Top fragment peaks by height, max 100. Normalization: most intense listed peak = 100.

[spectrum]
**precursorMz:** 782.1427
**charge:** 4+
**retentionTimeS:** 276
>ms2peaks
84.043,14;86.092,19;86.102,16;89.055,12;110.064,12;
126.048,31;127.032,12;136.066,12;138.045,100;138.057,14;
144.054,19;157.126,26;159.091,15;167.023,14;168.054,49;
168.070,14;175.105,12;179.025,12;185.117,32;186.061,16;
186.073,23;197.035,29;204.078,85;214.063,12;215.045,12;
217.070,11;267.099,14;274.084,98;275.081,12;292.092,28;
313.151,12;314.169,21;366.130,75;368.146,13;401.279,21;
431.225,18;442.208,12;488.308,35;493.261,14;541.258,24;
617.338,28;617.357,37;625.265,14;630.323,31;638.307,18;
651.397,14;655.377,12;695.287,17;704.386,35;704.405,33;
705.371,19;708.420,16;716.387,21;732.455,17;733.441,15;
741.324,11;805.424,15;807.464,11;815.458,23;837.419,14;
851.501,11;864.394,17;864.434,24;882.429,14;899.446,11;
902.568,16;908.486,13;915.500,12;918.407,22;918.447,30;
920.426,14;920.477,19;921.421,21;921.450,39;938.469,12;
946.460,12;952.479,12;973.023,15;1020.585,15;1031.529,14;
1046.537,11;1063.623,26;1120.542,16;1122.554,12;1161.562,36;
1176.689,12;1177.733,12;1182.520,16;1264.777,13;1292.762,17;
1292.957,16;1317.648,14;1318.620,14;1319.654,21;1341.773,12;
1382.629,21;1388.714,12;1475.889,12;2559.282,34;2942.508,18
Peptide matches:
1. ALEVANRLPVIWLHMAEC(cam)TGC(cam)SESLLR	0.90
Modifications: carbamidomethylation on C18 and carbamidomethylation on C21
Formula: C135H221N39O40S3
Calculated mass: 3124.5620 Da
Precursor error: -6.5 ppm
Bond coverage: 12 of 26
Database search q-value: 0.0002
Assignments:
| m/z | ion |
|---|---|
| 401.279 | y_3 +LLR |
| 617.357 | y_5 +ES |
| 704.386 | y_6 +S |
| 864.434 | y_7 +C(cam) |
| 921.450 | y_8 +G |
| 1182.520 | y_10 +C(cam)T |
| 1382.629 | y_12 +AE |
| 314.169 | b_3 +ALE |
| 1063.623 | b_10 |
| 1176.689 | b_11 +I |
| 1475.889 | b_13 +WL |
| 1319.654 | b_23^2 |
| 1122.554 | b_20-H2O^2 |
| 84.043 | imm. E-H2O |
| 159.091 | imm. W |

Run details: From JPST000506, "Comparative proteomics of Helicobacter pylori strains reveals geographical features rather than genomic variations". Conditions of this sample: organism: Helicobacter pylori. The proteins underwent trypsin digestion.